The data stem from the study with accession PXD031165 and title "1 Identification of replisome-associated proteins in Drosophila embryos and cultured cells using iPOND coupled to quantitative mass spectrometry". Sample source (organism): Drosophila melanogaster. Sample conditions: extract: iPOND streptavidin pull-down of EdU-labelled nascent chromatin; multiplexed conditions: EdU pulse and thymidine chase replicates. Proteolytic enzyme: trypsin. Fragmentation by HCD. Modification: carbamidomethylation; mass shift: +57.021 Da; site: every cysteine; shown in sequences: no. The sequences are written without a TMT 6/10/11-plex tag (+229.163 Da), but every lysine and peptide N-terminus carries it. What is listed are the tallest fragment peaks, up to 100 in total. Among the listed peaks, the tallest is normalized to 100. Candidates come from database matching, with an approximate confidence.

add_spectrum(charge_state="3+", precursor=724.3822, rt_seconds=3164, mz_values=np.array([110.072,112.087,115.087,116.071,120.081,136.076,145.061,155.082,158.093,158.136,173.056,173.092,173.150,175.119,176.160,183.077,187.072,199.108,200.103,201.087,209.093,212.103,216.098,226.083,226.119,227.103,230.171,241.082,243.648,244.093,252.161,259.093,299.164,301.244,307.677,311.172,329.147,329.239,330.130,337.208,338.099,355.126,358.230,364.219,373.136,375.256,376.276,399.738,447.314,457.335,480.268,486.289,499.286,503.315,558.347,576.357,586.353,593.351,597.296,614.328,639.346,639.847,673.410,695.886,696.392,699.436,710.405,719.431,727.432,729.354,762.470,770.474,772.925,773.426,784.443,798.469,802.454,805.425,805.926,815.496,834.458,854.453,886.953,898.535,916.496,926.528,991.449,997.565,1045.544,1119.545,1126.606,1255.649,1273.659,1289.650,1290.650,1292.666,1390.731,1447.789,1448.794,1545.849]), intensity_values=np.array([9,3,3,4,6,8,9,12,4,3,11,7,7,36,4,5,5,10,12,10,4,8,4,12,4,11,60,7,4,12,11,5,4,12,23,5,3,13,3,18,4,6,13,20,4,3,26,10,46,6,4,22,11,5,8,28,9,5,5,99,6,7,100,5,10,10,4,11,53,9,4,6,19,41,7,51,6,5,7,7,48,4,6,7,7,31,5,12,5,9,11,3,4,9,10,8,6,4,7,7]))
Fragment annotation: 376.276 y1, 447.314 y2, 576.357 y3, 673.410 y4, 337.208 y4 2+, 802.454 y5, 916.496 y6, 1045.544 y7, 358.230 b1, 486.289 b2, 727.432 b4, 798.469 b5, 926.528 b6, 997.565 b7, 1126.606 b8, 1255.649 b9, 558.347 y3-H2O, 784.443 y5-H2O, 710.405 b4-NH3, 586.353 a3, 699.436 a4, 770.474 a5, 898.535 a6, 329.147 int QAE, 330.130 int AEE, 355.126 int EEN-H2O, 373.136 int EEN, 230.171 tag ion
Candidate sequences:
* QQQLAQAEENEPEAK, secure
Molecular formula: C86[13C]8H153N23[15N]2O33
Calculated mass: 2170.1272 Da
Explained intensity: 43%
Residues the ladder does not order: Q3-L4